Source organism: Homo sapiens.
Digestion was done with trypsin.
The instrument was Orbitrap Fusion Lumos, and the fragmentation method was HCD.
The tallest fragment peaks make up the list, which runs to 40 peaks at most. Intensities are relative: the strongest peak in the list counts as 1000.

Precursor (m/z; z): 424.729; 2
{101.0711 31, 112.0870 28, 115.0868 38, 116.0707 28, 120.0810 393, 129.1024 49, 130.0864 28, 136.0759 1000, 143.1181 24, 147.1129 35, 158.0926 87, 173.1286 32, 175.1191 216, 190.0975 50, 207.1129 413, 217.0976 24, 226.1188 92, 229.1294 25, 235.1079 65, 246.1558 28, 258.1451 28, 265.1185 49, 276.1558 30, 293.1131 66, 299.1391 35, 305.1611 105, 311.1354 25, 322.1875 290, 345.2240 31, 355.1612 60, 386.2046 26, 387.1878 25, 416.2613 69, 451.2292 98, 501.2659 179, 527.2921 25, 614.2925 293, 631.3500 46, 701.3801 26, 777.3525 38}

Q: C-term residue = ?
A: K (lysine).

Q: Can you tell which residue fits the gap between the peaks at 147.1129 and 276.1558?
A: Here the gap is 129.0429, a match for glutamate (E) with its residue mass of 129.0426.

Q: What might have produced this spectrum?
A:
- FSLPQEK - near certain

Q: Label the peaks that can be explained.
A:
* 101.0711 = Imm-Q
* 120.0810 = Imm-F
* 129.1024 = y1-H2O
* 130.0864 = y1-NH3
* 147.1129 = y1
* 207.1129 = a2
* 217.0976 = b2-H2O
* 235.1079 = b2
* 258.1451 = y2-H2O
* 276.1558 = y2
* 355.1612 = internal PQE
* 386.2046 = y3-H2O
* 387.1878 = y3-NH3
* 501.2659 = y4
* 701.3801 = y6

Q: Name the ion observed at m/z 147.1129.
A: The peak at m/z 147.1129 is assigned to y1, which represents the last residue (K), charge 1+.

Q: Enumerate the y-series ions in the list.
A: y1, y2, y4 and y6.

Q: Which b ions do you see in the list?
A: b2.

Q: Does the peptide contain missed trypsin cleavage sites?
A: There are none.